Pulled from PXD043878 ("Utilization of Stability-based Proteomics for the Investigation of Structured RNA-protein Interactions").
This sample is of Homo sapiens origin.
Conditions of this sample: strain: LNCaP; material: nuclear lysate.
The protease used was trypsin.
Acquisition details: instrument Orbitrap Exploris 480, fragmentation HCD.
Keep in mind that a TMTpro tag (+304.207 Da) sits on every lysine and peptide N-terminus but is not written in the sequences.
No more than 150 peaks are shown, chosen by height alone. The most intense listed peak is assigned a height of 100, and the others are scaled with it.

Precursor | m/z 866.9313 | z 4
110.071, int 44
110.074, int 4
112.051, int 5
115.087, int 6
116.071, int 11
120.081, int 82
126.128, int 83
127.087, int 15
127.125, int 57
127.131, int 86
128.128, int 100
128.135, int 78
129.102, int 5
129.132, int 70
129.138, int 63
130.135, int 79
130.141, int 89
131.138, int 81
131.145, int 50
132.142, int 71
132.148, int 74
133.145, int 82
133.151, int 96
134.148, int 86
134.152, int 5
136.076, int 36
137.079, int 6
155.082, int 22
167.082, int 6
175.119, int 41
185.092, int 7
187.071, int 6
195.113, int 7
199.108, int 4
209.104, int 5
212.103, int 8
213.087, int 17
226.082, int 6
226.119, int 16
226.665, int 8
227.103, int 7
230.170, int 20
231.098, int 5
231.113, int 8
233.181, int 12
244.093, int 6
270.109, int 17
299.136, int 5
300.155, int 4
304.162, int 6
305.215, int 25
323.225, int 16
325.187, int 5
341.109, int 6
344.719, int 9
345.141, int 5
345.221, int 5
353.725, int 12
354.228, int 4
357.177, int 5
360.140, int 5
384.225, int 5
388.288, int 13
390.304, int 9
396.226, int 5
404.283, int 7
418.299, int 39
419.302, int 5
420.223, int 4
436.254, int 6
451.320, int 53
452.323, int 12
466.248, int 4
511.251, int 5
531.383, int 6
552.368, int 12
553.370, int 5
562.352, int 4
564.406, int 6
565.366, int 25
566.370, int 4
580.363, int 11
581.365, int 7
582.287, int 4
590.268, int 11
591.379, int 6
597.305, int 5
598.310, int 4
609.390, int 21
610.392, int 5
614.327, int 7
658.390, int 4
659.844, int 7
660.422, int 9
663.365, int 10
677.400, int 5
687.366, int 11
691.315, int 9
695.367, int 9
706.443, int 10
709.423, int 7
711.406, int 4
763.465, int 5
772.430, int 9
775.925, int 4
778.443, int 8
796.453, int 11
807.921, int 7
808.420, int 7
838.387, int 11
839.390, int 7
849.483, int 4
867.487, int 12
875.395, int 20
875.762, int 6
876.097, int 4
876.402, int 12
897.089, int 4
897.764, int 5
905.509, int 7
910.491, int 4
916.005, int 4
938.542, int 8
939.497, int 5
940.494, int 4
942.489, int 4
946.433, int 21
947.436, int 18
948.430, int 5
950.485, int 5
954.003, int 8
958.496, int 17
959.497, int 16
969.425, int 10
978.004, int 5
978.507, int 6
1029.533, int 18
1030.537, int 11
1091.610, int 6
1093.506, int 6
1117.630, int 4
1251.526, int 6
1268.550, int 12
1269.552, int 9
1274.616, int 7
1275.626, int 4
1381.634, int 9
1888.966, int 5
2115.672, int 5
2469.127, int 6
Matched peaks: 110.071 imm H, 120.081 imm F, 126.128 reporter, 127.125 reporter, 127.131 reporter, 128.128 reporter, 128.135 reporter, 129.132 reporter, 129.138 reporter, 130.135 reporter, 130.141 reporter, 131.138 reporter, 131.145 reporter, 132.142 reporter, 132.148 reporter, 133.145 reporter, 133.151 reporter, 134.148 reporter, 134.152 reporter, 136.076 imm Y, 137.079 imm Y M+1, 175.119 y1, 231.113 y5^3, 300.155 internal DAI, 305.215 tag ion, 325.187 internal PQV, 357.177 internal VADA, 390.304 a1, 396.226 internal APQV, 418.299 b1, 419.302 b1 M+1, 511.251 internal PQVAD, 531.383 b2, 582.287 internal PQVADA, 590.268 y4, 659.844 b8^2, 660.422 b3, 691.315 y5, 695.367 b9^2, 807.921 b11^2, 808.420 b11^2 M+1, 838.387 y6, 839.390 y6 M+1, 950.485 b14^2, 969.425 y7, 1117.630 b7-64, 1251.526 y10-17, 1268.550 y10, 1269.552 y10 M+1, 1381.634 y11
Peptide: LLEM(+15.99)NLM(+15.99)HAPQVADAILGNQMFTHYDR
Match confidence: almost certain, 98%
Elemental formula: C145[13C]7H239N39[15N]2O45S3
Monoisotopic mass: 3463.7011 Da
Explained intensity: 66%
Cleavages seen: 14 of 26
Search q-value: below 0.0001
Neutral mass: 3463.696 Da
Order taken from the database: M4-H8, P10-Q11, V12-D14, A15-I16, G18-Q20, H24-D26